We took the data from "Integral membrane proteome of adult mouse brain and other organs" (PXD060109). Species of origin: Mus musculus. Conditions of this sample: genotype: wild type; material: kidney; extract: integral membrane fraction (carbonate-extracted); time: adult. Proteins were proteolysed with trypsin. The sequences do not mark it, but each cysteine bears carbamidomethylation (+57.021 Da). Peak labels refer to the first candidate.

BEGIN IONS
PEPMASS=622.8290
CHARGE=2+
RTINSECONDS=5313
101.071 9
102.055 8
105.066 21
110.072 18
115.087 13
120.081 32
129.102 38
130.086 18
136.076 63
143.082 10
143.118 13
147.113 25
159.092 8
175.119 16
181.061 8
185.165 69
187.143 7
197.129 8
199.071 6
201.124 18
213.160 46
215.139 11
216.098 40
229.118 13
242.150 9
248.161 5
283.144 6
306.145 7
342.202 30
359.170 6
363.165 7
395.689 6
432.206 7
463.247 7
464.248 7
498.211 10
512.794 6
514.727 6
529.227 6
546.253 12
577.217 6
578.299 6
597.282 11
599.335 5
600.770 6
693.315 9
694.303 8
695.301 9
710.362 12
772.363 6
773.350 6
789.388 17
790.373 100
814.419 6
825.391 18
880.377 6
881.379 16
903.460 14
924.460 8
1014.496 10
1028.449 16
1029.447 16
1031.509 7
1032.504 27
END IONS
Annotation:
y1 147.113
y4 432.206
y5 546.253
y6 693.315
y7 790.373
y7++ 395.689
y8 903.460
y9 1032.504
b2 213.160
b3 342.202
y1-H2O 129.102
y1-NH3 130.086
y5-NH3 529.227
y7-H2O 772.363
y7-NH3 773.350
y9-H2O 1014.496
a2 185.165
int(TN(-17.03)-H2O) 181.061
int(TN(-17.03)) 199.071
int(VE-CO) 201.124
int(VE) 229.118
int(PFN) 359.170
immonium E 102.055
immonium F 120.081
Likeliest peptide: IVEIPFNSTN(-17.03)K
How sure: leaning, 65%
Other candidates: IVEIPFN(-17.03)STNK (doubtful, 5%); none of these (doubtful, 30%)
The site of the modification is ambiguous.
Precursor neutral mass: 1243.643 Da